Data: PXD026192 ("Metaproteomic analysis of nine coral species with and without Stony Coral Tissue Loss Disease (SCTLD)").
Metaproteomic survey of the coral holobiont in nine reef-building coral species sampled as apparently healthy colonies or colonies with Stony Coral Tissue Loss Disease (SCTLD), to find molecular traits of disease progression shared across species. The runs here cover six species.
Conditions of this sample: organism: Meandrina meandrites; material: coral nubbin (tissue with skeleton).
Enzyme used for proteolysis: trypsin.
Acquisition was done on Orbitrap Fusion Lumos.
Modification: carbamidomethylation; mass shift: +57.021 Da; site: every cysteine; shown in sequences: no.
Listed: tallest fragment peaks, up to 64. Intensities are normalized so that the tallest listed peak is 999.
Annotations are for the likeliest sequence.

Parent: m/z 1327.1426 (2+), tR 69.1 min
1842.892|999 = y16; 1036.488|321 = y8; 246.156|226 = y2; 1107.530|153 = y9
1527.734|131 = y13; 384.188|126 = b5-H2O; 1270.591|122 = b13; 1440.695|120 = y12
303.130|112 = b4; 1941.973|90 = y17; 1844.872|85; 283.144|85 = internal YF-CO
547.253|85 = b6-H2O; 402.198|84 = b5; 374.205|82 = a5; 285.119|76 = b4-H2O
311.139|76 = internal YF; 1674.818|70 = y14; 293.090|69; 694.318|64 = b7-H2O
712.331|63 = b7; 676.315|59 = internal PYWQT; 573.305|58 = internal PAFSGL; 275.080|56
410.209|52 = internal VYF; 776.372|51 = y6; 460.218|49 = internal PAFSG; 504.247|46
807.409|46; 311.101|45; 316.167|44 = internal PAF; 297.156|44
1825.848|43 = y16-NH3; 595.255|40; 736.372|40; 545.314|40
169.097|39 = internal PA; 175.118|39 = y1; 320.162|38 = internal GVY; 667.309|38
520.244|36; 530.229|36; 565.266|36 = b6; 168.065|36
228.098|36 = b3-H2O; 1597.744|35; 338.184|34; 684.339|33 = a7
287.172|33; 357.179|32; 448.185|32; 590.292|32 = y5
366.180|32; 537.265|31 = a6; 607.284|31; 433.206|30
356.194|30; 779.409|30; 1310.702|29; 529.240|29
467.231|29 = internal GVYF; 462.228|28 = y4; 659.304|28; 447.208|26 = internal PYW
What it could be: {"SSAGVYFVPAFSGLYAPYWQTDAR": "very high"}
PTMs: none; Calculated monoisotopic mass: 2652.2649 Da; Precursor error: +2.2 ppm; Intensity explained: 78%; Bonds covered: 16 of 23; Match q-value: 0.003; Measured neutral mass: 2652.271 Da; Termini: one end was not made by the enzyme; Order taken from the database: S1-G4, P9-A10, L14-Y15, P17-Y18, T21-D22